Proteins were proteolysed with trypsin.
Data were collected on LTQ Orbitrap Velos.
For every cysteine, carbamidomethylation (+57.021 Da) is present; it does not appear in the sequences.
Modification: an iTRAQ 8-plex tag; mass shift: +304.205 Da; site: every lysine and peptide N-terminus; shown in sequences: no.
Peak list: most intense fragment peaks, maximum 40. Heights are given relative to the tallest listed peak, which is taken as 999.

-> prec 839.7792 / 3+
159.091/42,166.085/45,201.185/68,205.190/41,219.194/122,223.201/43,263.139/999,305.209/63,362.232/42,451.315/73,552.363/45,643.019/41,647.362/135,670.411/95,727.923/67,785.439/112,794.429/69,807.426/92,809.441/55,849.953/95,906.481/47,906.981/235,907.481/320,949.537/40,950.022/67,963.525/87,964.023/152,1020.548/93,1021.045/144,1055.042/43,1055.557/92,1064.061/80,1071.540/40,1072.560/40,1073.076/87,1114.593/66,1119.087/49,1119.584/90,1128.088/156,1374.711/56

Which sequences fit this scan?
GGLDFLKDDENINSQPF
Confidence: high
Lower-ranked matches: none found

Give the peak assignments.
166.085 [y1], 263.139 [y2], 305.209 [whole tag], 362.232 [b1], 647.362 [b4], 670.411 [b7 2+], 727.923 [b8 2+], 785.439 [b9 2+], 794.429 [b5], 849.953 [b10 2+], 906.981 [b11 2+], 907.481 [b11 2+ 13C], 963.525 [b12 2+], 964.023 [b12 2+ 13C], 1020.548 [b13 2+], 1021.045 [b13 2+ 13C], 1055.042 [b14-H2O 2+], 1055.557 [b14-NH3 2+], 1064.061 [b14 2+], 1119.087 [b15-H2O 2+], 1119.584 [b15-NH3 2+], 1128.088 [b15 2+]

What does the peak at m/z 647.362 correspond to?
The signal at m/z 647.362 corresponds to b4, namely the first 4 residues (GGLD), charge 1+.